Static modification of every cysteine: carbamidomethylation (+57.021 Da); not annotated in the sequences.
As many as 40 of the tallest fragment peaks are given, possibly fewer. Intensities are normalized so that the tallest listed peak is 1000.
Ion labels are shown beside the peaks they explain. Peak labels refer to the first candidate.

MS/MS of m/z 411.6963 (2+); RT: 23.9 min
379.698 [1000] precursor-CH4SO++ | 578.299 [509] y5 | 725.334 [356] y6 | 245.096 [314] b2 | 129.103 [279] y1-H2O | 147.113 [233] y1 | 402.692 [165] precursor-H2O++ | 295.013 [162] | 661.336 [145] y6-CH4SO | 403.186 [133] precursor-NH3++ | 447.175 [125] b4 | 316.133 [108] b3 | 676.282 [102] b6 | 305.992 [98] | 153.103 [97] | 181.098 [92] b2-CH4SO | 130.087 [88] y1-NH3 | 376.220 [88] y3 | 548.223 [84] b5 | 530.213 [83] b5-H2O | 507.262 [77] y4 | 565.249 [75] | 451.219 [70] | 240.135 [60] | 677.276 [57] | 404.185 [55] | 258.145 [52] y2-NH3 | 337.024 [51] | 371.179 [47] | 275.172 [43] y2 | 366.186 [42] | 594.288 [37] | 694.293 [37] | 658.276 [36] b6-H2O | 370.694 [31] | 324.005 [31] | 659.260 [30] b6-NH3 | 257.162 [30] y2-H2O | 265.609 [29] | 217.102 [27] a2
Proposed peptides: {"PM[+15.9949]AMTQK": 0.99}
Molecular formula: C33H59N9O11S2
Explained intensity: 81%
Protein match: Splicing factor 3B subunit 2 (SF3B2, Q13435)
Location: 837-843
Species: Homo sapiens
Observed mass: 821.378 Da
Order not fixed by the main ion series: none

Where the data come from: Source species: Homo sapiens. Fragmentation mode: HCD.